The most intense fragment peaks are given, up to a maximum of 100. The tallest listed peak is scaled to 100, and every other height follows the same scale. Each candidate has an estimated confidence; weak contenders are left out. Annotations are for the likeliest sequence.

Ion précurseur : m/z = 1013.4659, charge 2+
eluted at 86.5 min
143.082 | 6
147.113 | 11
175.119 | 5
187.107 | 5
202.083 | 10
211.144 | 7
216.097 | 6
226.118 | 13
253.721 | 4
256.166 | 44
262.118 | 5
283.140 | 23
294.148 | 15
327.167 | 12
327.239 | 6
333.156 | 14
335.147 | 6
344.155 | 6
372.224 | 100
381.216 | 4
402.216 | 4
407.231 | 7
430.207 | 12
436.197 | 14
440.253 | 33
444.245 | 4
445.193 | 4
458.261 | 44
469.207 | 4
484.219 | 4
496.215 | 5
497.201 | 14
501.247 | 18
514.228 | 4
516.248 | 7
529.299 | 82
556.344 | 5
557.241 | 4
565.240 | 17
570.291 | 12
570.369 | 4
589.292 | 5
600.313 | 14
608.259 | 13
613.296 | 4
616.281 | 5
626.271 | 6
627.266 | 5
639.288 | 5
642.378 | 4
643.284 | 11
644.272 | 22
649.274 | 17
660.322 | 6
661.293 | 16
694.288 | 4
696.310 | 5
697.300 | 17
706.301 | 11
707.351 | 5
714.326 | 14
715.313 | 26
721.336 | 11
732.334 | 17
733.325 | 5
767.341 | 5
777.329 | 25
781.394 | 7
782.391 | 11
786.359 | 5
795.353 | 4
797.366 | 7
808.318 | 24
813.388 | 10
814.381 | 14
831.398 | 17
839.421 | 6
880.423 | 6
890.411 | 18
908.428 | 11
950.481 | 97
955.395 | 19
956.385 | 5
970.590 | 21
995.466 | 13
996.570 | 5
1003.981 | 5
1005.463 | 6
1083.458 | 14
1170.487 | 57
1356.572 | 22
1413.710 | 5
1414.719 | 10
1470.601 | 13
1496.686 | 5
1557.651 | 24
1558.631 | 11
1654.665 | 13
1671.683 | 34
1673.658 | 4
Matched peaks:
175.119 y1 +R
335.147 y2 +C[+57.0215]
436.197 y3 +T
565.240 y4 +E
694.288 y5 +E
955.395 y7 +FN
1083.458 y8 +Q
1170.487 y9 +S
1356.572 y10 +W
1470.601 y11 +N
1557.651 y12 +S
1671.683 y13 +N
143.082 b2 +AA
256.166 b3 +L
1654.665 y13-NH3
First choice: AALVNSNWSQFNEETC[+57.0215]R
How sure: 90%
Modifications: carbamidomethylation on C16 | Chemical formula: C85H128N26O30S | Monoisotopic mass: 2024.9010 Da | Bond coverage: 14 of 16 | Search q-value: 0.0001 | Taxon: Nematostella vectensis | Measured neutral mass: 2024.917 Da

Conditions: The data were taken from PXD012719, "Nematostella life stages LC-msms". In terms of species, the sample is from Nematostella vectensis. Digested with trypsin. The spectra come from Q Exactive, and fragmentation was by HCD.